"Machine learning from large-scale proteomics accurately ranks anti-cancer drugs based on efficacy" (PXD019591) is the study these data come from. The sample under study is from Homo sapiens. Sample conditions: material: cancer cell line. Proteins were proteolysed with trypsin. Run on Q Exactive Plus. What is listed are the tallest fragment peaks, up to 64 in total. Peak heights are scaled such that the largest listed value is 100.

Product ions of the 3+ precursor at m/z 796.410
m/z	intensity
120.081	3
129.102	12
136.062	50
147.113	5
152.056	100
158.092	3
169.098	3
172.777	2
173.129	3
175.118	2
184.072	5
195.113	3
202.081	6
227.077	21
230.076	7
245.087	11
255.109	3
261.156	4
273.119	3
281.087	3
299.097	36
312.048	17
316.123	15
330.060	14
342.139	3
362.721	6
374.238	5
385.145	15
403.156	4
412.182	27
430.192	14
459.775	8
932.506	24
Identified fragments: 129.10 is y1-H2O, 147.11 is y1, 227.08 is b2-H2O, 245.09 is b2, 255.11 is internal NAS-H2O, 261.16 is y2, 273.12 is internal NAS, 299.10 is b3-NH3, 316.12 is b3, 374.24 is y3, 385.15 is b4-H2O, 403.16 is b4
Interpretation: (carb)-SNASLTNNQNLIQSLKEDLNK (40%)